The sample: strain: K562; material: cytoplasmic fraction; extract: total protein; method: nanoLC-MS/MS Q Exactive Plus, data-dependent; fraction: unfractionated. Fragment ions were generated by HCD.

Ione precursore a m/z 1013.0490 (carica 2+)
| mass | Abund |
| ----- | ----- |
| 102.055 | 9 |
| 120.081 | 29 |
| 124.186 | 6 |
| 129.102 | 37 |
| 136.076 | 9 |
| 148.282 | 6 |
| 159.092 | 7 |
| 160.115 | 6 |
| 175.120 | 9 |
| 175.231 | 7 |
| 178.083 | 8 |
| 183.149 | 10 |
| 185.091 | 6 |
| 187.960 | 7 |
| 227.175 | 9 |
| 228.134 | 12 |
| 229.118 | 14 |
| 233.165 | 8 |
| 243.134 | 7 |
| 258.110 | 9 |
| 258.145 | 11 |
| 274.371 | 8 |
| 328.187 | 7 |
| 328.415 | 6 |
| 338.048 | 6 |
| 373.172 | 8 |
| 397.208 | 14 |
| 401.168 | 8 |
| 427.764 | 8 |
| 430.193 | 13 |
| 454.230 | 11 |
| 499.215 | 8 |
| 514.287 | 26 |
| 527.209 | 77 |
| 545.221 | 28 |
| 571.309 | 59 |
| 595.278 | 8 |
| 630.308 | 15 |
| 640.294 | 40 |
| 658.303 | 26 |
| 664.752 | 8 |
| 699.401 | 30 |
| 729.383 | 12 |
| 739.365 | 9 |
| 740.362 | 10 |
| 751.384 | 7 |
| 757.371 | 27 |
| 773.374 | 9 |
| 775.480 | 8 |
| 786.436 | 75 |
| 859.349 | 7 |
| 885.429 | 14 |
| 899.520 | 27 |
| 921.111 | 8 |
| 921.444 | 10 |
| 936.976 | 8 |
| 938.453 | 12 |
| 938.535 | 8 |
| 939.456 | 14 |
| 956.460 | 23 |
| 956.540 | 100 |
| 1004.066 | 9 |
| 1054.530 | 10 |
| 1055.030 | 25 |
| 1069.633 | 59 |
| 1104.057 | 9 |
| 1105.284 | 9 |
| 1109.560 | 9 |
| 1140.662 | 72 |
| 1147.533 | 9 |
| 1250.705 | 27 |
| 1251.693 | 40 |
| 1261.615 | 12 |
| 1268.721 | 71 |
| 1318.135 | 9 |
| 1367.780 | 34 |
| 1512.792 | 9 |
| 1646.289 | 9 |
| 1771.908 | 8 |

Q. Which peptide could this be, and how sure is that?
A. SGLGDDLVQALGLSKGPGLEV
Probability: 99%

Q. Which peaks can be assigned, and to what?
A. 514.287 y(5), 571.309 y(6), 699.401 y(7), 786.436 y(8), 899.520 y(9), 956.540 y(10), 1069.633 y(11), 1140.662 y(12), 1268.721 y(13), 1367.780 y(14), 258.145 b(3), 430.193 b(5), 545.221 b(6), 658.303 b(7), 757.371 b(8), 885.429 b(9), 956.460 b(10), 229.118 y(2)-H2O, 938.535 y(10)-H2O, 1250.705 y(13)-H2O, 1251.693 y(13)-NH3, 527.209 b(6)-H2O, 640.294 b(7)-H2O, 739.365 b(8)-H2O, 938.453 b(10)-H2O, 630.308 a(7), 228.134 int. VQ, 243.134 int. LE, 328.187 int. DLV, 397.208 int. PGLE, 401.168 int. LGDD, 102.055 E immonium, 939.456 b(10)-H2O isotope

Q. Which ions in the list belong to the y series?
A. y5, y6, y7, y8, y9, y10, y11, y12, y13 and y14.

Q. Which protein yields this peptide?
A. FH1/FH2 domain-containing protein 1 (FHOD1, Q9Y613), residues 1144 to 1164.